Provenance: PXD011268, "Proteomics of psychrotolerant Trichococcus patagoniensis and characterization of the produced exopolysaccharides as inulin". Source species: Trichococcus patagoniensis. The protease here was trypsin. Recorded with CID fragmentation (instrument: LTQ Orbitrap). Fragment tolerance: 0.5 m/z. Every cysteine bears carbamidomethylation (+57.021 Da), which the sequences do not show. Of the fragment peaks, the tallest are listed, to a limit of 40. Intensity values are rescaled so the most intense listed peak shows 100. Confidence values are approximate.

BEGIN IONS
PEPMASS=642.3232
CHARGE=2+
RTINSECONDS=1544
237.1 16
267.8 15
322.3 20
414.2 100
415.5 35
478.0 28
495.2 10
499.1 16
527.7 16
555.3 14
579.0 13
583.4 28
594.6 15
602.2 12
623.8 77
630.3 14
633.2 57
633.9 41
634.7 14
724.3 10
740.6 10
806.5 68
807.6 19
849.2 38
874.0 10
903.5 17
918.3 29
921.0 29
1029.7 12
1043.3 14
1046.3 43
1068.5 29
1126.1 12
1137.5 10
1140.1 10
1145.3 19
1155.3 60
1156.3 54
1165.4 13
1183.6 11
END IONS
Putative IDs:
1. KSFDENQIFR	99%
Modifications: none; Precursor error: +1.0 ppm; Intensity explained: 39%; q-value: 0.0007; Species: Trichococcus patagoniensis; Precursor neutral mass: 1282.632 Da
What each peak is:
| m/z | ion |
|---|---|
| 322.3 | y2 |
| 806.5 | y6 |
| 921.0 | y7 |
| 1068.5 | y8 |
| 1155.3 | y9 |
| 478.0 | b4 |
| 849.2 | b7 |
| 555.3 | b9++ |
| 633.2 | parent-H2O++ |
| 807.6 | y6 iso1 |
| 1156.3 | y9 iso1 |